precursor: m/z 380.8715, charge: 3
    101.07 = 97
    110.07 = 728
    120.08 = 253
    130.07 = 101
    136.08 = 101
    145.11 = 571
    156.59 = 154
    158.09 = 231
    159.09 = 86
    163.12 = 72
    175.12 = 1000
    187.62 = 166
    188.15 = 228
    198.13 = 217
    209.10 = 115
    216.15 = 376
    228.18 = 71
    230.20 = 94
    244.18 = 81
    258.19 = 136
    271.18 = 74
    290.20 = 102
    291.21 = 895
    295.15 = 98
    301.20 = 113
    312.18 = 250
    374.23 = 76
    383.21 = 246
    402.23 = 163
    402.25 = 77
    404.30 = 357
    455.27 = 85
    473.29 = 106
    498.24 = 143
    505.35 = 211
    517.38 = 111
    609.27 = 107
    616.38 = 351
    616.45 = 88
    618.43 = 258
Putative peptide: [iTRAQ4plex]-AWLQDAHR 99%
Mods: an iTRAQ 4-plex tag on the N-terminus | Error: -2.7 ppm | Intensity explained: 53% | Protein: Spectrin beta chain, erythrocytic (Sptb, P15508) | Residues: 749-756 | Protein's organism: Mus musculus | Observed mass: 1139.593 Da | Residues whose order the peaks leave open: L3-Q4
Explained peaks: Q immonium (101.07), H immonium (110.07), intact tag (145.11), y2++ (156.59), y1-NH3 (158.09), W immonium (159.09), y1 (175.12), a1 (188.15), int. AH (209.10), b1 (216.15), y2-NH3 (295.15), y2 (312.18), a2 (374.23), y3 (383.21), b2 (402.23), y4 (498.24), y5-NH3 (609.27)

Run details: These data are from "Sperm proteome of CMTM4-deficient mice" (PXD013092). Sample organism: Mus musculus. Recorded for this sample: material: sperm; itraq mix: Cmtm4 knockout and wild type. The digest was prepared with trypsin. The data come from Q Exactive.